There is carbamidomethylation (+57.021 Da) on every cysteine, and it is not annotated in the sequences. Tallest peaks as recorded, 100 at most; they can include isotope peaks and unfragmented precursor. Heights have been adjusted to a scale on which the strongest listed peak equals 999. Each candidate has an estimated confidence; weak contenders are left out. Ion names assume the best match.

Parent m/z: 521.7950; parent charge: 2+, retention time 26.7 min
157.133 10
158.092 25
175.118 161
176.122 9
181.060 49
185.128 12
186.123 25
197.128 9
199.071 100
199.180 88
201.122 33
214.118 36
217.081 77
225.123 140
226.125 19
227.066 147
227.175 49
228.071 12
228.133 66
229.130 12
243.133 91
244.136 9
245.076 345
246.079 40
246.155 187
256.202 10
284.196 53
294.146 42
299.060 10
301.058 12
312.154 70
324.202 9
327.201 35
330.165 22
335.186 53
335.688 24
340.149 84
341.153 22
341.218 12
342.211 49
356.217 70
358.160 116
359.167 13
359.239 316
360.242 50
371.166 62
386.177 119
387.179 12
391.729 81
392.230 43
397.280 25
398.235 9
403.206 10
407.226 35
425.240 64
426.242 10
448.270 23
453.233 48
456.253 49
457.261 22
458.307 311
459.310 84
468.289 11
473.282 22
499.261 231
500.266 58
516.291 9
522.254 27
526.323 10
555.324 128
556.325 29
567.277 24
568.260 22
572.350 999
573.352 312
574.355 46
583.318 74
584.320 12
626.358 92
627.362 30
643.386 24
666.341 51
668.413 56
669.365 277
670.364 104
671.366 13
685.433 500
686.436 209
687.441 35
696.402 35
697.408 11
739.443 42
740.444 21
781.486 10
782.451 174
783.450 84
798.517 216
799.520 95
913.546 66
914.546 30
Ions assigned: 157.133: internal-LA-28; 158.092: y(1)-17; 175.118: y(1); 176.122: y(1) 13C; 185.128: internal-LA; 186.123: internal-NV-28; 199.180: internal-LL-28; 214.118: internal-NV; 217.081: a(2); 227.066: b(2)-18; 227.175: internal-LL; 228.071: b(2)-18 13C; 228.133: internal-LN; 229.130: y(2)-17; 245.076: b(2); 246.079: b(2) 13C; 246.155: y(2); 284.196: internal-VLA; 327.201: internal-LNV; 330.165: a(3); 340.149: b(3)-18; 341.153: b(3)-18 13C; 341.218: internal-LLN; 342.211: y(3)-17; 358.160: b(3); 359.239: y(3); 360.242: y(3) 13C; 398.235: internal-NVLA; 448.270: y(8)-18^2; 453.233: b(4)-18; 458.307: y(4); 459.310: y(4) 13C; 555.324: y(5)-17; 556.325: y(5)-17 13C; 567.277: b(5)-18; 568.260: b(5)-17; 572.350: y(5); 573.352: y(5) 13C; 574.355: y(5) 13C2; 666.341: b(6)-18; 668.413: y(6)-17; 685.433: y(6); 686.436: y(6) 13C; 687.441: y(6) 13C2; 781.486: y(7)-17; 798.517: y(7); 799.520: y(7) 13C; 913.546: y(8); 914.546: y(8) 13C
What it could be: {"Q[+0.9840]DLLNVLAR": "90%"}
Modifications: deamidation on Q1
Formula: C45H79N13O15
Backbone bonds with an ion: 8 of 8
Source protein: PAT complex subunit CCDC47 (CCDC47, Q96A33)
Species: Homo sapiens
Neutral mass: 1041.575 Da

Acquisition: Species: Homo sapiens. Conditions of this sample: run type: fraction series; strain: Jurkat; material: cell lysate; extract: ubiquitinated peptides (COFRADIC enrichment); method: Q Exactive. Proteins were digested with trypsin. Fragmentation was done with HCD.